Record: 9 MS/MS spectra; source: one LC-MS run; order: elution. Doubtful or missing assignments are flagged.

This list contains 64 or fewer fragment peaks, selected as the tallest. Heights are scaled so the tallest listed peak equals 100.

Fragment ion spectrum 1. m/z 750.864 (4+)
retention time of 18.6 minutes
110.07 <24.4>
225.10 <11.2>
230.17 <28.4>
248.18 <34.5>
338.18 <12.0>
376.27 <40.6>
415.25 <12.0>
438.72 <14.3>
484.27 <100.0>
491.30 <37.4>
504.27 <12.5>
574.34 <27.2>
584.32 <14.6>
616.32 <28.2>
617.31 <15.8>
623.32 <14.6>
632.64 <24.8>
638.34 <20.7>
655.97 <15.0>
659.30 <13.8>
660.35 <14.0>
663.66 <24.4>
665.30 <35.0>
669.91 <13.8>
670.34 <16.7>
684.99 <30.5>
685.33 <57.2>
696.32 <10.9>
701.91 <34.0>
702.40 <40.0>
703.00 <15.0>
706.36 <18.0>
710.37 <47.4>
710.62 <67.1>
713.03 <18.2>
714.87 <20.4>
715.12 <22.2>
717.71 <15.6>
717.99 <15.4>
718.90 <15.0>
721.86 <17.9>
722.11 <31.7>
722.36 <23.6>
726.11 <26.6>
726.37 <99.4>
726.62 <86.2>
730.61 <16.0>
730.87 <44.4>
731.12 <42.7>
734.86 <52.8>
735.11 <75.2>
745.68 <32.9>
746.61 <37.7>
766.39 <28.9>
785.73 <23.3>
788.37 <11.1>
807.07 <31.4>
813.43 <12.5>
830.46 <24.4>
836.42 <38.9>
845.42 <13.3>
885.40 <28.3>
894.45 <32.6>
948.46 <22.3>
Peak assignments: [(110.07, "imm(H)"), (230.17, "whole tag"), (338.18, "int SHL"), (376.27, "y1"), (415.25, "b2"), (438.72, "y5-H2O(2+)"), (484.27, "b3-H3PO4"), (491.30, "y2"), (504.27, "y6(2+)"), (574.34, "y3-CH4SO"), (584.32, "y8-CH4SO(2+)"), (616.32, "y8(2+)"), (638.34, "y3"), (665.30, "b15(3+)"), (702.40, "y4-CH4SO"), (703.00, "b16(3+)"), (726.37, "p-H3PO4(4+)"), (726.62, "p-H3PO4(4+) iso1"), (734.86, "p-CH4SO(4+)"), (735.11, "p-CH4SO(4+) iso1"), (745.68, "b17(3+)"), (746.61, "p-NH3(4+)"), (766.39, "y4"), (788.37, "b18(3+)"), (807.07, "y18(3+)"), (830.46, "y5-CH4SO"), (836.42, "b13-H3PO4(2+)"), (885.40, "b13(2+)"), (894.45, "y5"), (948.46, "b15-H3PO4(2+)")]
Candidate: [+229.1629]-GQS[+79.9663]PSGSQGSDK[+229.1629]DSHLQQM[+15.9949]DK[+229.1629], 0.85
Bond coverage: 9 of 20
Residues whose order the peaks leave open: G1-Q2, P4-D13, S14-H15

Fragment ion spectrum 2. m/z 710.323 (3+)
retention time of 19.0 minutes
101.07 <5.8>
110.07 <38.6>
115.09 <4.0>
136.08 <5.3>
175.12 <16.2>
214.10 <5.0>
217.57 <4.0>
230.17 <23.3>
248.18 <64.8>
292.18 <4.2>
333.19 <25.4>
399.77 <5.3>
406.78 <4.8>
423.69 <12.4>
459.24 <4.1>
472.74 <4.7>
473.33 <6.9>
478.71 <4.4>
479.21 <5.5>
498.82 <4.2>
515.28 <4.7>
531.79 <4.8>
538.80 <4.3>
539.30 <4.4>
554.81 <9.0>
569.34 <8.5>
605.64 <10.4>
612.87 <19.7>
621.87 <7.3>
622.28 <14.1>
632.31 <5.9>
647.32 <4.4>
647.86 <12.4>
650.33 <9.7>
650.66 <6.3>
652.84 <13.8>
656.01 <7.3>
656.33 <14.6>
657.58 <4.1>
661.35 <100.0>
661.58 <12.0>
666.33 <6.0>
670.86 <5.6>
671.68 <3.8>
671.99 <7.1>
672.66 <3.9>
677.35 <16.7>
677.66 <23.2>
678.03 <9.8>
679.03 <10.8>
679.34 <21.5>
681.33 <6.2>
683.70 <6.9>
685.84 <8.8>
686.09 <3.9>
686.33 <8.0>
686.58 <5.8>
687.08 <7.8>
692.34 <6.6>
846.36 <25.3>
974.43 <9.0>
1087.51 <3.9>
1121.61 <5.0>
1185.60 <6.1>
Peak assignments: [(101.07, "imm(Q)"), (110.07, "imm(H)"), (175.12, "y1"), (230.17, "whole tag"), (333.19, "y3"), (423.69, "y8(2+)"), (478.71, "y9-H2O(2+)"), (479.21, "y9-NH3(2+)"), (622.28, "y6"), (677.66, "p-H3PO4(3+)"), (846.36, "y8"), (974.43, "y9"), (1087.51, "y10"), (1185.60, "b9-H3PO4")]
Candidate: [+229.1629]-M[+15.9949]S[+79.9663]PSSNILQHSSSDTGR, 0.50; alternatively [+229.1629]-M[+15.9949]SPSS[+79.9663]NILQHSSSDTGR, 0.30; alternatively [+229.1629]-M[+15.9949]SPS[+79.9663]SNILQHSSSDTGR, 0.10
Localization is not certain.

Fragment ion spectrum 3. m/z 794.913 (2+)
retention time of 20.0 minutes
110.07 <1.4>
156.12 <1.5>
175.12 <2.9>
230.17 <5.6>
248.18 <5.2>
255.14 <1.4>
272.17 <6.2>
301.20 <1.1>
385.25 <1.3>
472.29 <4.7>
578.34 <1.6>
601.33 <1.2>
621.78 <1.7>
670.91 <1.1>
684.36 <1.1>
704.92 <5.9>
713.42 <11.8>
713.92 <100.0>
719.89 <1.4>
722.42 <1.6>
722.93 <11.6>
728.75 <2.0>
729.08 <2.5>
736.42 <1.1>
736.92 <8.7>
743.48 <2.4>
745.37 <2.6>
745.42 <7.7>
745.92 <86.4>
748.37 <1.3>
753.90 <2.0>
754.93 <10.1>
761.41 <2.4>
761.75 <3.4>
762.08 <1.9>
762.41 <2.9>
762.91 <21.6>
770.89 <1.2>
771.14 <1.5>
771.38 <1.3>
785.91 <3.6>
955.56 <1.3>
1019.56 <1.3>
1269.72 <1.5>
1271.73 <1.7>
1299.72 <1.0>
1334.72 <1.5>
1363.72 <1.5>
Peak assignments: [(175.12, "y1"), (230.17, "whole tag"), (255.14, "y2-NH3"), (272.17, "y2"), (385.25, "y3"), (472.29, "y4"), (601.33, "y5"), (684.36, "y6-CH4SO"), (736.42, "b2-H2O"), (743.48, "b3-H3PO4"), (745.92, "p-H3PO4(2+)"), (748.37, "y6"), (762.91, "p-CH4SO(2+)"), (785.91, "p-H2O(2+)"), (1019.56, "b5-H3PO4")]
Candidate: [+229.1629]-S[+79.9663]K[+229.1629]SM[+15.9949]ESLPR, 0.65; alternatively [+229.1629]-SK[+229.1629]S[+79.9663]M[+15.9949]ESLPR, 0.35
Localization is not certain.

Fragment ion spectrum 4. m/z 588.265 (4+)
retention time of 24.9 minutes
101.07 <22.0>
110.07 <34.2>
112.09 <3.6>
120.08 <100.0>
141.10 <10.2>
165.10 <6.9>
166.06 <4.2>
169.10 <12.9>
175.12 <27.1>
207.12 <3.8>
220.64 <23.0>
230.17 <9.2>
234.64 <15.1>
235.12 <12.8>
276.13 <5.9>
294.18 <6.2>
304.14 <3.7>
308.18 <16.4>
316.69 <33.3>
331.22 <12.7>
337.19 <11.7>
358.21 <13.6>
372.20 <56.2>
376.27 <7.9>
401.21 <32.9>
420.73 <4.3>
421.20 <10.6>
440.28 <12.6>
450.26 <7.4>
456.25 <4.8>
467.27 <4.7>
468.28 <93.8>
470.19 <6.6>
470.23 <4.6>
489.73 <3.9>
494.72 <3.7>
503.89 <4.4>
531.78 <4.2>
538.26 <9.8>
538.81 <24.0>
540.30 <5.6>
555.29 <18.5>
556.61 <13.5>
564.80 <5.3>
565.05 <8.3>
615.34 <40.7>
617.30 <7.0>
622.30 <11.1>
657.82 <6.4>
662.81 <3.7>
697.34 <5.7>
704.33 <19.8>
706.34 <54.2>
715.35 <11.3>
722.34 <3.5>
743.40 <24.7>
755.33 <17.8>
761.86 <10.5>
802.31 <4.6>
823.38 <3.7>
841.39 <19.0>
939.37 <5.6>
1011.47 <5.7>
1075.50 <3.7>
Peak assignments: [(101.07, "imm(Q)"), (110.07, "imm(H)"), (112.09, "imm(R-NH3)"), (120.08, "imm(F)"), (141.10, "int PA-CO"), (169.10, "int PA"), (175.12, "y1"), (207.12, "int PH-CO"), (230.17, "whole tag"), (234.64, "b2(2+)"), (235.12, "int PH"), (276.13, "int FQ"), (308.18, "b3(2+)"), (331.22, "b1"), (372.20, "b4(2+)"), (401.21, "y3"), (420.73, "b5(2+)"), (421.20, "y7-H3PO4(2+)"), (440.28, "a2"), (450.26, "b2-H2O"), (456.25, "b6(2+)"), (468.28, "b2"), (470.19, "y7(2+)"), (470.23, "y4-H3PO4"), (489.73, "y8-H3PO4(2+)"), (538.26, "y9-H3PO4(2+)"), (540.30, "b8-H3PO4(2+)"), (615.34, "b3"), (617.30, "y5-H3PO4"), (697.34, "b10-H2O(2+)"), (704.33, "y6-H3PO4"), (706.34, "b10(2+)"), (743.40, "b4"), (755.33, "y13-H3PO4(2+)"), (802.31, "y6"), (841.39, "y7-H3PO4"), (939.37, "y7"), (1075.50, "y9-H3PO4")]
Candidate: [+229.1629]-THFQPAVS[+79.9663]PHHSFS[+79.9663]PER, 0.98
Bond coverage: 10 of 16
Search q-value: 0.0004
Residues whose order the peaks leave open: V7-H10, S12-S14, P15-E16

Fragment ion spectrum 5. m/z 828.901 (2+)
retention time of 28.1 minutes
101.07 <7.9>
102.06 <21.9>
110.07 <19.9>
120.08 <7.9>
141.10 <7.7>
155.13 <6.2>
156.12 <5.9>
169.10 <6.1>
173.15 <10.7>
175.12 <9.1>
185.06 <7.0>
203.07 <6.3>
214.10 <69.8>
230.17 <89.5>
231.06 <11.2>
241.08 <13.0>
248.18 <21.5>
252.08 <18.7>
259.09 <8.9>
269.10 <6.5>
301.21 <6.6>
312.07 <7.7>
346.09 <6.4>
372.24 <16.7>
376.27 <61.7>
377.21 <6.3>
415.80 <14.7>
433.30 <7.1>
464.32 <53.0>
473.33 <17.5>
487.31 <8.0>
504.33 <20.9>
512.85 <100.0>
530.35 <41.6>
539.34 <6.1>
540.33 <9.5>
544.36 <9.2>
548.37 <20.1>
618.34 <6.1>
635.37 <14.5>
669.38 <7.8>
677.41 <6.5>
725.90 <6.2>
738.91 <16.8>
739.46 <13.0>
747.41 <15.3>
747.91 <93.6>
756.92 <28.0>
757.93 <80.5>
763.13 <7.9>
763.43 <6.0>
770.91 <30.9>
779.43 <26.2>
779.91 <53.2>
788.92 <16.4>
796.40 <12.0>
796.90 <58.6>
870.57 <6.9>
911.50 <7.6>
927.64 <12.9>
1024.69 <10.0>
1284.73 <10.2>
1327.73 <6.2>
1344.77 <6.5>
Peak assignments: [(230.17, "whole tag"), (376.27, "y1"), (377.21, "b1"), (539.34, "y2"), (739.46, "y4"), (779.91, "p-H3PO4(2+)"), (796.90, "p-CH4SO(2+)"), (911.50, "y6")]
Candidate: [+229.1629]-M[+15.9949]S[+79.9663]TTGDSLYK[+229.1629], 0.45; alternatively [+229.1629]-M[+15.9949]ST[+79.9663]TGDSLYK[+229.1629], 0.30; alternatively [+229.1629]-M[+15.9949]STT[+79.9663]GDSLYK[+229.1629], 0.15
Localization is not certain.

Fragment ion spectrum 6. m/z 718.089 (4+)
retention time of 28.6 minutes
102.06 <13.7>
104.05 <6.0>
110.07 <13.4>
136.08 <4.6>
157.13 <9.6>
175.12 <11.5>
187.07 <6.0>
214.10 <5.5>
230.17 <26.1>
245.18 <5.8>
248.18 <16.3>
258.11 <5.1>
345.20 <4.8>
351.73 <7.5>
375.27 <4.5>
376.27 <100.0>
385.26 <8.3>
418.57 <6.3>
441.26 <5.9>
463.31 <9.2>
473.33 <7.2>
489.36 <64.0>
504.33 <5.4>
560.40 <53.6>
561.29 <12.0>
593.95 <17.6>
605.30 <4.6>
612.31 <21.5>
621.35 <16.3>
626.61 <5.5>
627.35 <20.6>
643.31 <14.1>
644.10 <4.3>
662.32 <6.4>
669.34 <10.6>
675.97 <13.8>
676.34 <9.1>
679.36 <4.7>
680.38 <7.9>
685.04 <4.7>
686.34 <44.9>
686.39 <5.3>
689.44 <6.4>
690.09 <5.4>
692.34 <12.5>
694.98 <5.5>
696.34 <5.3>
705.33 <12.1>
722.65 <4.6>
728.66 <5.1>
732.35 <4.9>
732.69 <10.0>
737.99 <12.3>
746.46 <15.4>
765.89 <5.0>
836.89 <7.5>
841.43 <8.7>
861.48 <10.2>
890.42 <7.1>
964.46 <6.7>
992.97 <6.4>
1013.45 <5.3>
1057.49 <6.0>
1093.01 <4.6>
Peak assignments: [(102.06, "imm(E)"), (104.05, "imm(M)"), (230.17, "whole tag"), (245.18, "y2(2+)"), (258.11, "int GEA"), (345.20, "b1"), (351.73, "b2(2+)"), (376.27, "y1"), (489.36, "y2"), (560.40, "y3"), (626.61, "b11(3+)"), (662.32, "y10(2+)"), (676.34, "b7-H3PO4(2+)"), (689.44, "y4"), (746.46, "y5"), (861.48, "y6"), (890.42, "b11-H3PO4(2+)"), (1013.45, "b13-H3PO4(2+)")]
Candidate: [+229.1629]-DK[+229.1629]S[+79.9663]REQS[+79.9663]PSEDMDGEALK[+229.1629], 0.90; alternatively [+229.1629]-DK[+229.1629]SREQS[+79.9663]PS[+79.9663]EDMDGEALK[+229.1629], 0.05
Localization is not certain.
Bond coverage: 10 of 17
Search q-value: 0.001
Residues whose order the peaks leave open: S3-P8, S9-D11

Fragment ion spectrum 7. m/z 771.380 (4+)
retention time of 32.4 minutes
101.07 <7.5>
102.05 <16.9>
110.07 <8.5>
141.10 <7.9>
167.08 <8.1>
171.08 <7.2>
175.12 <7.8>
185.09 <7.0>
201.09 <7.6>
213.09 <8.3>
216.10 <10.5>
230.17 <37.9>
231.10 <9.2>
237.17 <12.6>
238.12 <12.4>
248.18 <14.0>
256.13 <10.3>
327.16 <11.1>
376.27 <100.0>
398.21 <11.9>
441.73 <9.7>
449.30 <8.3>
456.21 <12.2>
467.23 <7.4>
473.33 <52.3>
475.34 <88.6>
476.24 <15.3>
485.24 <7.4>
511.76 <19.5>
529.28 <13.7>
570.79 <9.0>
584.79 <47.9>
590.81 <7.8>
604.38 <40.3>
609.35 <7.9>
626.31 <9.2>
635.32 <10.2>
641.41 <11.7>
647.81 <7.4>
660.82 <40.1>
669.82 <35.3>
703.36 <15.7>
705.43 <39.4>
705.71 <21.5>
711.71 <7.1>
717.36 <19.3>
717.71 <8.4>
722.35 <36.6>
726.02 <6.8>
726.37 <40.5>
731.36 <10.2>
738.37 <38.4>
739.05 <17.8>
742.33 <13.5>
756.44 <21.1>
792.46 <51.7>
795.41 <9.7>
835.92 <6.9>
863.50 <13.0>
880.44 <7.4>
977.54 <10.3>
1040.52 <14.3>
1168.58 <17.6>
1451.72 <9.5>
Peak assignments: [(101.07, "imm(Q)"), (102.05, "imm(E)"), (110.07, "imm(H)"), (167.08, "int PS-H2O"), (185.09, "int PS"), (201.09, "int AE"), (213.09, "int ET-H2O"), (216.10, "int TN"), (230.17, "whole tag"), (231.10, "int ET"), (238.12, "int PSA-H2O"), (256.13, "int PSA"), (327.16, "int PSAA"), (376.27, "y1"), (398.21, "b5(2+)"), (441.73, "b6(2+)"), (456.21, "int PSAAE"), (475.34, "y2"), (476.24, "b7-H2O(2+)"), (485.24, "b7(2+)"), (511.76, "b8-H2O(2+)"), (584.79, "b9(2+)"), (604.38, "y3"), (609.35, "b3"), (626.31, "b10-H2O(2+)"), (635.32, "b10(2+)"), (669.82, "b11-H3PO4(2+)"), (705.43, "y4"), (726.37, "b12-H3PO4(2+)"), (792.46, "y5"), (795.41, "b5"), (863.50, "y6"), (977.54, "y7"), (1040.52, "b8"), (1168.58, "b9"), (1451.72, "b12-H3PO4")]
Candidate: [+229.1629]-LEHADSSAQTS[+79.9663]LPSAAETNASTEVK[+229.1629], 0.75; alternatively [+229.1629]-LEHADSSAQT[+79.9663]SLPSAAETNASTEVK[+229.1629], 0.25
Localization is not certain.

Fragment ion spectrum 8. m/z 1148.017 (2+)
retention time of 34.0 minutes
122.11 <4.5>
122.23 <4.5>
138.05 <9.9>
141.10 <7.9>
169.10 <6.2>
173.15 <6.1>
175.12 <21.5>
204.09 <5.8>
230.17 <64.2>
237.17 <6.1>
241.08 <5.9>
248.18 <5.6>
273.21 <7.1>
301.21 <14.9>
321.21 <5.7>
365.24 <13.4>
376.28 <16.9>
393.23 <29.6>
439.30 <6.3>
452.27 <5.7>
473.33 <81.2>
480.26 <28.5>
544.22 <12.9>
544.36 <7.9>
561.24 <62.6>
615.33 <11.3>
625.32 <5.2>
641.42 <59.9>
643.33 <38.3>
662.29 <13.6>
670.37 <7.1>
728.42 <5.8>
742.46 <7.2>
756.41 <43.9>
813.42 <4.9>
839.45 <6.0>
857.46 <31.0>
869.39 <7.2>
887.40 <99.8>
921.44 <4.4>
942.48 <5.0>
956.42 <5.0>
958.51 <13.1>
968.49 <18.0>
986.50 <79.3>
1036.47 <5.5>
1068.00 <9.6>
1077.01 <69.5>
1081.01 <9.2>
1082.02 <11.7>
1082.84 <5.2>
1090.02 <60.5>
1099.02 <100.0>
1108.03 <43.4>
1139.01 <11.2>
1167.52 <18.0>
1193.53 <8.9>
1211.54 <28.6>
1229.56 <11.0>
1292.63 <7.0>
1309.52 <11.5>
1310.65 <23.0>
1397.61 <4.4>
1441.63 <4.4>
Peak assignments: [(175.12, "y1"), (230.17, "whole tag"), (365.24, "a1"), (393.23, "b1"), (452.27, "a2"), (480.26, "b2"), (544.22, "y4-NH3"), (561.24, "y4"), (615.33, "a3"), (625.32, "b3-H2O"), (643.33, "b3"), (662.29, "y5"), (728.42, "a4"), (756.41, "b4"), (839.45, "b5-H2O"), (857.46, "b5"), (869.39, "y7-H2O"), (887.40, "y7"), (956.42, "y8-H3PO4"), (958.51, "a6"), (968.49, "b6-H2O"), (986.50, "b6"), (1099.02, "p-H3PO4(2+)"), (1139.01, "p-H2O(2+)"), (1211.54, "y11-H3PO4"), (1309.52, "y11"), (1310.65, "b10-H3PO4"), (1441.63, "y13-H3PO4")]
Candidate: [+229.1629]-YSYLTEPGTS[+79.9663]PQTPC[+57.0215]ER, 0.98
Bond coverage: 10 of 16
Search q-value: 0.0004
Residues whose order the peaks leave open: P7-S10, P11-Q12, P14-E16

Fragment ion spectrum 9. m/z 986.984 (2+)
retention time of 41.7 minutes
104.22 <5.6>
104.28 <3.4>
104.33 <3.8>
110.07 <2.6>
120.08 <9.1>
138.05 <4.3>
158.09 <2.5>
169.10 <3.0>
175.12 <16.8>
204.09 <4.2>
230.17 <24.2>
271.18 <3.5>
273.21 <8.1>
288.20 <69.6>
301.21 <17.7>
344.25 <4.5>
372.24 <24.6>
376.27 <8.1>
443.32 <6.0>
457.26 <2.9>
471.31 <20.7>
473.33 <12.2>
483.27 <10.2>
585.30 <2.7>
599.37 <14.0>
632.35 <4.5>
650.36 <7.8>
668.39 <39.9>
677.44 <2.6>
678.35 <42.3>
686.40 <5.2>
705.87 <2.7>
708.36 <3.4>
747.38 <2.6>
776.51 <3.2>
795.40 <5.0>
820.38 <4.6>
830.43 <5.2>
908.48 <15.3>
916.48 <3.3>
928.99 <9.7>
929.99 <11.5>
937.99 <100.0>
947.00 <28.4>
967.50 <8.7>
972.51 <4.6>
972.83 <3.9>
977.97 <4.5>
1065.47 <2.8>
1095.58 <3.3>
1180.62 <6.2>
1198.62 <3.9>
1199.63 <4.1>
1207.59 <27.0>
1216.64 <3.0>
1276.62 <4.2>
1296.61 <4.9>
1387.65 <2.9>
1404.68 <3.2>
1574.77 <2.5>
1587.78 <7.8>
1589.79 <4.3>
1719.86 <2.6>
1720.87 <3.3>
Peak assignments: [(120.08, "imm(F)"), (158.09, "y1-NH3"), (175.12, "y1"), (230.17, "whole tag"), (271.18, "y2-NH3"), (273.21, "a1"), (288.20, "y2"), (301.21, "b1"), (344.25, "a2"), (372.24, "b2"), (443.32, "a3"), (471.31, "b3"), (599.37, "b4"), (668.39, "b5-H3PO4"), (708.36, "y6"), (795.40, "y7"), (908.48, "y8"), (937.99, "p-H3PO4(2+)"), (967.50, "b8-H3PO4"), (977.97, "p-H2O(2+)"), (1065.47, "b8"), (1207.59, "y11"), (1276.62, "y12-H3PO4"), (1404.68, "y13-H3PO4"), (1574.77, "y15-H3PO4"), (1587.78, "b14-H3PO4")]
Candidate: [+229.1629]-AAVQS[+79.9663]PSDISGFTDLR, 0.95
Bond coverage: 10 of 15
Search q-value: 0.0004
Residues whose order the peaks leave open: P6-D8, G11-D14

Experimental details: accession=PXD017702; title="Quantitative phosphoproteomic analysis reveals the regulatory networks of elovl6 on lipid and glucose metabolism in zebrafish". Sample origin: Danio rerio. Conditions of this sample: material: liver; extract: IMAC phosphopeptide enrichment; tmt mix: wild type and elovl6 knockout livers. enzyme=trypsin. These are HCD spectra acquired on Q Exactive Plus.